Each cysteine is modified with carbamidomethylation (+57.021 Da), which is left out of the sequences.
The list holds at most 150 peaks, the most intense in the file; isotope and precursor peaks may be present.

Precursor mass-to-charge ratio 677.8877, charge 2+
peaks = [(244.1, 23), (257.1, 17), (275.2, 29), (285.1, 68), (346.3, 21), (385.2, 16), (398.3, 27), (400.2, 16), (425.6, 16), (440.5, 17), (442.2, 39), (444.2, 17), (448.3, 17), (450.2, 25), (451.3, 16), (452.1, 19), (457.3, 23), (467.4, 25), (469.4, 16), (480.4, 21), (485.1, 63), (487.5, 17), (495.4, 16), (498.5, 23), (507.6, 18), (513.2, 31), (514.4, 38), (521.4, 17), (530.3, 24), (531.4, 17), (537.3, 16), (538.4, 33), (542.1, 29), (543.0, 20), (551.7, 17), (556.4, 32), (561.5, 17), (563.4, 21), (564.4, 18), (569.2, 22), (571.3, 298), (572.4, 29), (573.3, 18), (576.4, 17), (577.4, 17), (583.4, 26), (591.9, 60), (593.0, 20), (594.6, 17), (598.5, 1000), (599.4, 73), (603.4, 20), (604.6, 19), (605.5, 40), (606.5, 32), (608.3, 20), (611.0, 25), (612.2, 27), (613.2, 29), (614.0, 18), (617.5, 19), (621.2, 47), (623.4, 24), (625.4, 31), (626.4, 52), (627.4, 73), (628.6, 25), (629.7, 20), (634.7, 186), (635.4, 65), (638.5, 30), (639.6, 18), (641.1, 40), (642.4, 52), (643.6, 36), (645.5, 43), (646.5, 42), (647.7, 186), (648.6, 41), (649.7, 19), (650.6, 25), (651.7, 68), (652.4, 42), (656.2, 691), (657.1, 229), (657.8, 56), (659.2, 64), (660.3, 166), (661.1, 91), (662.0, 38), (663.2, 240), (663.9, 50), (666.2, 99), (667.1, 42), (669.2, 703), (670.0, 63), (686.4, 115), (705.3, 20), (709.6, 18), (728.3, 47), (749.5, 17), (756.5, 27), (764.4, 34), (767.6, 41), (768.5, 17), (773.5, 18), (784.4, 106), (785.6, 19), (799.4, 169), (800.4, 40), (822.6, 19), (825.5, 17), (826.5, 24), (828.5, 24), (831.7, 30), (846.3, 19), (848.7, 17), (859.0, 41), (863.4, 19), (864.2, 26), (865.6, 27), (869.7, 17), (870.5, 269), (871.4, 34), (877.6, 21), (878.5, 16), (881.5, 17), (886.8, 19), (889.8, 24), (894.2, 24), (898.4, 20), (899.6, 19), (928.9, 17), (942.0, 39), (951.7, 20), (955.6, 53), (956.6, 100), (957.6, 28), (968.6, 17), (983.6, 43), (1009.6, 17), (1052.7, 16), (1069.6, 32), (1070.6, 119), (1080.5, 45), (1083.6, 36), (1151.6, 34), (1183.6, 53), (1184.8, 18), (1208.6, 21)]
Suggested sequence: K[Carbamyl]LSIAIDGPAAAGK (prob. 80%); or [Carbamyl]-KLSIAIDGPAAAGK (prob. 10%)
Positional isomers that this scan does not fully resolve.
Source protein: Cytidylate kinase (cmk, P38493)
Residues: 4-17
Species: Bacillus subtilis
Measured neutral mass: 1353.761 Da
Identified fragments under the best match: 669.2 = prec-H2O^2 | 571.3 = y7 | 870.5 = y10 | 799.4 = y9 | 1070.6 = y12 | 686.4 = y8 | 784.4 = b7 | 285.1 = b2 | 1183.6 = y13 | 1080.5 = b11 | 983.6 = y11 | 800.4 = y9 13C | 514.4 = y6 | 1151.6 = b12 | 871.4 = y10 13C | 538.4 = b5-H2O | 572.4 = y7 13C | 275.2 = y3 | 467.4 = b4-H2O | 1208.6 = b13 | 346.3 = y4 | 785.6 = b7 13C | 1184.8 = y13 13C

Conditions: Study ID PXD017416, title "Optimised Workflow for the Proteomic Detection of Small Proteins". The sample was prepared from Bacillus subtilis subsp. subtilis str. 168. Conditions of this sample: strain: 168 trp+; material: cells; extract: Lys-C digest; method: LTQ Orbitrap Elite, CID. Ions fragmented via CID. Fragment masses are of low resolution, good to about 0.5 m/z.